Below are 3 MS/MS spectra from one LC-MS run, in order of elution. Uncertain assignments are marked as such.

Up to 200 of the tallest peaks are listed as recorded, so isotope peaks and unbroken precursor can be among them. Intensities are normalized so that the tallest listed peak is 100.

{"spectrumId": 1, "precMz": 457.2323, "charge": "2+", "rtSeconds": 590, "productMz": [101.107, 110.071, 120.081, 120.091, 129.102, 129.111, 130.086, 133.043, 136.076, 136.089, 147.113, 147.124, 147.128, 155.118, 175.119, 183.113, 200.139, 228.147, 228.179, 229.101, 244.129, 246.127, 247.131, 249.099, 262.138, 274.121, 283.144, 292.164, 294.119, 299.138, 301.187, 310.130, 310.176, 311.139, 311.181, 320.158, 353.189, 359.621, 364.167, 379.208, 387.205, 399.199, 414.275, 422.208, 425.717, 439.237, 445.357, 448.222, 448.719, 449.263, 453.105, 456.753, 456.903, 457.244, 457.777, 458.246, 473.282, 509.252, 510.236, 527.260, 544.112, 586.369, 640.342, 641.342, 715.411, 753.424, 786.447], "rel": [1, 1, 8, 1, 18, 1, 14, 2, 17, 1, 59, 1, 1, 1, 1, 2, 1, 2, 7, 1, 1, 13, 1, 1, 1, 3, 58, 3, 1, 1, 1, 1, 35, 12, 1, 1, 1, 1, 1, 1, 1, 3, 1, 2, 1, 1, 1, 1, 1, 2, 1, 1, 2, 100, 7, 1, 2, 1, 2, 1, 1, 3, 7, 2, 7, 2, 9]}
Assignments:
ion	m/z
y1 +K	147.113
y3 +DH	399.199
y4 +Q	527.260
y5 +L	640.342
b2 +IC(cam)	274.121
b3 +L	387.205
y1-H2O	129.102
y1-NH3	130.086
y4-H2O	509.252
y4-NH3	510.236
a2	246.127
prec-H2O(2+)	448.222
prec-NH3(2+)	448.719
K immonium	101.107
H immonium	110.071
C(cam) immonium	133.043
a2 M+1	247.131
y5 M+1	641.342
Top hit: IC(cam)LQDHK
Chance of being right: 75%
Other possibilities: IC(cam)LQHDK (10%); something else (15%)
Further peaks fit a co-eluting peptide: KAEIINAR/2 at m/z 457.77, with y1 175.119, b2 200.139, y4 473.282, y5 586.369, y6 715.411, y7 786.447

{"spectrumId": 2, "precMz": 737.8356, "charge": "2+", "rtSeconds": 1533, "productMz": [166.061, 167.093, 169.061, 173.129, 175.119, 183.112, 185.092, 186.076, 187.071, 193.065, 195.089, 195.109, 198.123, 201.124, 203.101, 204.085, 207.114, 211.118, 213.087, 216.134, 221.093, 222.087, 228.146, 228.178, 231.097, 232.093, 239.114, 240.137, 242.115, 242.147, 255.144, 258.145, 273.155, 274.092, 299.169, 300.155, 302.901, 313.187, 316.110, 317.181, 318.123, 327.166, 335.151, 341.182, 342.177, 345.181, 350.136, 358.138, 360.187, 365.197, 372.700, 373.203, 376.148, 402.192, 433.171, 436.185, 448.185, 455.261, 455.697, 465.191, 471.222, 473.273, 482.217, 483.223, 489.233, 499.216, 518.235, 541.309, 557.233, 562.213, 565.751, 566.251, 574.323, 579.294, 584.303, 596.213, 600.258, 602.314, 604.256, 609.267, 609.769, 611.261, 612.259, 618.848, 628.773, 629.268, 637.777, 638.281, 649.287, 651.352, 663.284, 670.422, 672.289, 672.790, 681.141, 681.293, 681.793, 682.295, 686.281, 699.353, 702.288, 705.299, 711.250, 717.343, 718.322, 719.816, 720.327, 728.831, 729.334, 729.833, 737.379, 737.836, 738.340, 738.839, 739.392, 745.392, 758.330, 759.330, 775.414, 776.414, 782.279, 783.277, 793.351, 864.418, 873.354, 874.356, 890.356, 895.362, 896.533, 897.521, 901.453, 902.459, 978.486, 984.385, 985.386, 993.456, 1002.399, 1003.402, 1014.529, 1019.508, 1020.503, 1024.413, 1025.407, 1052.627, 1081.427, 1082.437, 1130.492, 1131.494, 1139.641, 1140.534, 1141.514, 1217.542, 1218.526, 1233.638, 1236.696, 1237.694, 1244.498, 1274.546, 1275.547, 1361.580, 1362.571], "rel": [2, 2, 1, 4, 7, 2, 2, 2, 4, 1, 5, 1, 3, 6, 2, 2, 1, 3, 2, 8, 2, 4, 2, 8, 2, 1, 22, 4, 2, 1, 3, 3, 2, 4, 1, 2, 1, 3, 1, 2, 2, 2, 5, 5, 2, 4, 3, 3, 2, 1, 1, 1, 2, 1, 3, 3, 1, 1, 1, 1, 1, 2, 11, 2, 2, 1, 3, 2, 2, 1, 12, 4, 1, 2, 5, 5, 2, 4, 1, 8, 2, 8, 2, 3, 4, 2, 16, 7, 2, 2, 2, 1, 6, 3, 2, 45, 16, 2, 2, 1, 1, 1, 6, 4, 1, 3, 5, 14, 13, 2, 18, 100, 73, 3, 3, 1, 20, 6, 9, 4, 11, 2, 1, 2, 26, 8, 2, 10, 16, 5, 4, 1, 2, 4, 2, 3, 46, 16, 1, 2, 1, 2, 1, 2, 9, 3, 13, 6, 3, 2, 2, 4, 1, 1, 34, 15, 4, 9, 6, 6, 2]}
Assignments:
ion	m/z
y1 +R	175.119
y2 +C(cam)	335.151
y3 +F	482.217
y4 +E	611.261
y5 +F	758.330
y6 +D	873.354
y7 +E	1002.399
y8 +K	1130.492
y8(2+)	565.751
y9(2+) +S	609.267
y10 +G	1274.546
y10(2+)	637.777
y11 +S	1361.580
y11(2+)	681.293
b2 +LS	201.124
b3 +G	258.145
b4 +S	345.181
b5 +K	473.273
b6 +E	602.314
b7 +D	717.343
b8 +F	864.418
b9 +E	993.456
b10 +F	1140.534
y2-NH3	318.123
y3-NH3	465.191
y7-H2O	984.385
y8-NH3(2+)	557.233
y9-H2O(2+)	600.258
y10-H2O(2+)	628.773
y11-H2O(2+)	672.289
b2-H2O	183.112
b3-H2O	240.137
b4-H2O	327.166
b5-H2O	455.261
b6-H2O	584.303
a2	173.129
a4	317.181
a6	574.323
prec-H2O(2+)	728.831
prec(2+)	737.836
SK-H2O internal	198.123
SK internal	216.134
SGS internal	232.093
GSK-H2O internal	255.144
GSK internal	273.155
SGSK internal	360.187
y3 M+1	483.223
y8(2+) M+1	566.251
y9(2+) M+1	609.769
y4 M+1	612.259
y10(2+) M+1	638.281
y11-H2O(2+) M+1	672.790
y11(2+) M+1	681.793
y11(2+) M+2	682.295
prec-H2O(2+) M+1	729.334
prec-H2O(2+) M+2	729.833
prec(2+) M+1	738.340
prec(2+) M+2	738.839
y5 M+1	759.330
y6 M+1	874.356
y7-H2O M+1	985.386
y7 M+1	1003.402
y8 M+1	1131.494
y10 M+1	1275.547
Top hit: LSGSKEDFEFC(cam)R
Chance of being right: 99%
Other possibilities: none found
Precursor error: +0.6 ppm

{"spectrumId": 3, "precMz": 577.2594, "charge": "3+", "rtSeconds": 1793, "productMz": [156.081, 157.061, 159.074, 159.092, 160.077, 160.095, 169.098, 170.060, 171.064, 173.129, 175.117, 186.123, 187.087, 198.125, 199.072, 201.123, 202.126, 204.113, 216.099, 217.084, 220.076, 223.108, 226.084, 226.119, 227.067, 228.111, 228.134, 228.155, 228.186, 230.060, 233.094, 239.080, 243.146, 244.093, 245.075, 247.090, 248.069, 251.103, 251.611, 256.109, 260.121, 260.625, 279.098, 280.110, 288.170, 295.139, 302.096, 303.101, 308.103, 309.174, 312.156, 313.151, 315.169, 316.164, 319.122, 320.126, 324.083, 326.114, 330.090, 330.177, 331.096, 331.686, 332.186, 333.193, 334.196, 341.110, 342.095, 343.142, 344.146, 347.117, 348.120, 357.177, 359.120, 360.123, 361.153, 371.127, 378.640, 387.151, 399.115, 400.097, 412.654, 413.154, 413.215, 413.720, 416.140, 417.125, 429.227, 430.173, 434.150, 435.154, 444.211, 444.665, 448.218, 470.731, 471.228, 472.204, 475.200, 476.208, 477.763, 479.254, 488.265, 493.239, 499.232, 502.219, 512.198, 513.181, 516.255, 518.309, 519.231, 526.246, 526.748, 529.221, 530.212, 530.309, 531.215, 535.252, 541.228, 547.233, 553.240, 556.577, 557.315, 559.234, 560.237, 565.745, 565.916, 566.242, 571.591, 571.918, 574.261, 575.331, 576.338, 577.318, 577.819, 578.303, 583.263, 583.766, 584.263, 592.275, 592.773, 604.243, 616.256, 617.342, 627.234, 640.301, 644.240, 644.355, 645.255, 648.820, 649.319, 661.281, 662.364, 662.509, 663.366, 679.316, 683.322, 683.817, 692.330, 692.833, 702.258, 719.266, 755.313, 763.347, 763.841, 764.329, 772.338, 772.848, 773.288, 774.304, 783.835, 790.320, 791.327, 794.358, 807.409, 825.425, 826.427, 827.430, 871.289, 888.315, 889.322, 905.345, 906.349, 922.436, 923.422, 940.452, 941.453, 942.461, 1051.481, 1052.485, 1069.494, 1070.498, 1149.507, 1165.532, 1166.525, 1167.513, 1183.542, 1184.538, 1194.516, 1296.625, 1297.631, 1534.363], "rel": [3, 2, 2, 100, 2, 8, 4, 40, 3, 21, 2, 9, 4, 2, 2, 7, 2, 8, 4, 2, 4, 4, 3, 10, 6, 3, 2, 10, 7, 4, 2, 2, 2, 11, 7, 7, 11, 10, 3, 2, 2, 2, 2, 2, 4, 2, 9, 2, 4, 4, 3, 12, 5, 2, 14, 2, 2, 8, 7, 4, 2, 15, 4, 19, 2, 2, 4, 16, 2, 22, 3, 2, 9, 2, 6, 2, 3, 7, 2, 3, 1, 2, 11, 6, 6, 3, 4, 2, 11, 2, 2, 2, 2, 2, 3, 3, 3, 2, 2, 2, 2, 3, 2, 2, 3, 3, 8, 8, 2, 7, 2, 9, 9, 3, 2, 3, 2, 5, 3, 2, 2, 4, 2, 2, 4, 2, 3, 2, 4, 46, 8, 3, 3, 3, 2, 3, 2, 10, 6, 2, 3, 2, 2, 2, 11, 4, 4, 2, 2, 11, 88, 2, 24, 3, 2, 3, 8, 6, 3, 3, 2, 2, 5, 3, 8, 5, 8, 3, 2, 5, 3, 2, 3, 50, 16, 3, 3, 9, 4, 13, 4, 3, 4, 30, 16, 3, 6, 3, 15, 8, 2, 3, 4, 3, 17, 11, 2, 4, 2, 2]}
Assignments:
ion	m/z
y2 +WK	333.193
y6	825.425
y6(2+)	413.215
y7 +D	940.452
y7(2+)	470.731
y8 +E	1069.494
y8(2+)	535.252
b6	661.281
b7 +E	790.320
b8 +D	905.345
y2-NH3	316.164
y6-H2O	807.409
y7-H2O	922.436
y7-NH3	923.422
y8-H2O	1051.481
y8-H2O(2+)	526.246
prec-NH3(3+)	571.591
W immonium	159.092
W immonium M+1	160.095
y2 M+1	334.196
y6(2+) M+1	413.720
y8-H2O(2+) M+1	526.748
b7 M+1	791.327
y6 M+1	826.427
y6 M+2	827.430
b8 M+1	906.349
y7 M+1	941.453
y7 M+2	942.461
y8-H2O M+1	1052.485
y8 M+1	1070.498
Top hit: DSEEISEDTLMFWK
Chance of being right: 60%
Other possibilities: something else (40%)

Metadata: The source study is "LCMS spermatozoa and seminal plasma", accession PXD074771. The sample analysed here came from Equus caballus. Recorded for this sample: material: seminal plasma. For digestion, trypsin was used. MS instrument: Q Exactive HF | fragmentation: HCD.